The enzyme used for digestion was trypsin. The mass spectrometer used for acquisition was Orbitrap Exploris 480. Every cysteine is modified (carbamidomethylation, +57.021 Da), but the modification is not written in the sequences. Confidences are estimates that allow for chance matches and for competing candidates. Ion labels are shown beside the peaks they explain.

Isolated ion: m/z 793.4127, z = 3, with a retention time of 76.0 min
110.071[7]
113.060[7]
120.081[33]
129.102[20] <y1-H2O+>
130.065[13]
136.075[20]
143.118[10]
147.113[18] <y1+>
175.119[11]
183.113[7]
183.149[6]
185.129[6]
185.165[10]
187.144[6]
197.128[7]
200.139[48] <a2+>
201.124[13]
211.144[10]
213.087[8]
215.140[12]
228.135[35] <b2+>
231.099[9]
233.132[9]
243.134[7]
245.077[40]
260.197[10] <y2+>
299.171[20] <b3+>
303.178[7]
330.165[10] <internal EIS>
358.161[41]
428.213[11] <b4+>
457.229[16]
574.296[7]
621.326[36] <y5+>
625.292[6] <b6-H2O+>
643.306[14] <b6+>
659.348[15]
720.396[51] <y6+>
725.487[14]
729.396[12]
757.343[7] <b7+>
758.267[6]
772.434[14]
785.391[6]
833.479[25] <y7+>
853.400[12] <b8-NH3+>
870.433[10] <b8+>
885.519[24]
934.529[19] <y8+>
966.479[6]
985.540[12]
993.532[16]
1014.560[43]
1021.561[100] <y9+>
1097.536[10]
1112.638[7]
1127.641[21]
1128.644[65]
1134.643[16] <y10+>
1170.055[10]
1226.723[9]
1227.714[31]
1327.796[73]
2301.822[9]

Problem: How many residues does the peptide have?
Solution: The peptide has 22 residues.

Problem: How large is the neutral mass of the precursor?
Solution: In daltons, 2377.216, from (m/z − 1.00728) × 3.

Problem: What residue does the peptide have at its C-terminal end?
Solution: Lysine, written K.

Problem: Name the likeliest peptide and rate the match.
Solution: NLAEQSNLGSTEISTLVTEMIK
How sure: high, 99%

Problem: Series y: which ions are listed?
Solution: y1, y2, y5, y6, y7, y8, y9 and y10.